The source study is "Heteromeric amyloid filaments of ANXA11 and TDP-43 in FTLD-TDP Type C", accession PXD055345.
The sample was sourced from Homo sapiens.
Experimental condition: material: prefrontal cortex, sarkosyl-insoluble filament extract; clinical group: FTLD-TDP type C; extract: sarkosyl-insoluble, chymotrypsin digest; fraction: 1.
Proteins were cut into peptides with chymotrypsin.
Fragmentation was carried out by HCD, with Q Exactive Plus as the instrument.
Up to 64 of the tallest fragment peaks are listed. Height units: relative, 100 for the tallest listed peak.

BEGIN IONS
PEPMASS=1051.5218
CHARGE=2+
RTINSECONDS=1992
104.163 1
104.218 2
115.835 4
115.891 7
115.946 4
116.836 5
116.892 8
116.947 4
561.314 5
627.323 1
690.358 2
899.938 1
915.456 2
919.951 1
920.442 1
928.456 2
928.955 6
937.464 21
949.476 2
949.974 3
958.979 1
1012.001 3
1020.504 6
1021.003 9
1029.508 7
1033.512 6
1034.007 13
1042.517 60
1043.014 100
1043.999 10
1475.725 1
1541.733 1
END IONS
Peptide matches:
* IDGQGRPRTSQSEETRVW (very likely, 90%)
Formula: C87H140N30O31 | Bond coverage: 6 of 17 | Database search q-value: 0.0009 | Precursor neutral mass: 2101.029 Da
Ions assigned:
m/z 561.314: y4
m/z 627.323: b6
m/z 690.358: y5
m/z 899.938: b16 2+
m/z 928.456: y16-H2O 2+
m/z 928.955: y16-NH3 2+
m/z 937.464: y16 2+
m/z 949.476: b17 2+
m/z 949.974: b17 2+ iso1
m/z 1042.517: p-H2O 2+
m/z 1043.014: p-NH3 2+
m/z 1475.725: y12
m/z 1541.733: b14